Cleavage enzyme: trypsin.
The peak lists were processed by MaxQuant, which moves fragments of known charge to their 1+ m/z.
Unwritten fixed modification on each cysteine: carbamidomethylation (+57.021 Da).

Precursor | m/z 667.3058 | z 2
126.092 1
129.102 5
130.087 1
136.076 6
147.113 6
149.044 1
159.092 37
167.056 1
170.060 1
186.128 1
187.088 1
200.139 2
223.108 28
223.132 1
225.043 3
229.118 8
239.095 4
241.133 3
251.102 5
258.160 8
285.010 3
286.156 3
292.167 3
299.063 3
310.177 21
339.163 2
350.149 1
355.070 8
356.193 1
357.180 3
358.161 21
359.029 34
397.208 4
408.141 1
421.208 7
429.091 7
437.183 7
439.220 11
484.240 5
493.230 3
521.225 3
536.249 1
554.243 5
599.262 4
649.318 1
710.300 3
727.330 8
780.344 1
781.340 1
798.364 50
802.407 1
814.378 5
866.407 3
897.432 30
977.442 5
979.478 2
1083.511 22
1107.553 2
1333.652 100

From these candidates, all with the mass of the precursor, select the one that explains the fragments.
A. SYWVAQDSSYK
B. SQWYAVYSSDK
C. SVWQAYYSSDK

A (SYWVAQDSSYK). Match counts for b and y ions: 12 for A, 2 for B and 2 for C.

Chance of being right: 99%
Explained peaks:
| m/z | ion |
|---|---|
| 129.10 | y1-18 |
| 130.09 | y1-17 |
| 136.08 | Imm-Y |
| 147.11 | y1 |
| 159.09 | Imm-W |
| 223.11 | a2 |
| 251.10 | b2 |
| 258.16 | internal-WV-28 |
| 286.16 | internal-WV |
| 292.17 | y2-18 |
| 310.18 | y2 |
| 350.15 | internal-YW |
| 397.21 | y3 |
| 437.18 | b3 |
| 484.24 | y4 |
| 536.25 | b4 |
| 599.26 | y5 |
| 710.30 | y6-17 |
| 727.33 | y6 |
| 781.34 | y7-17 |
| 798.36 | y7 |
| 897.43 | y8 |
| 1083.51 | y9 |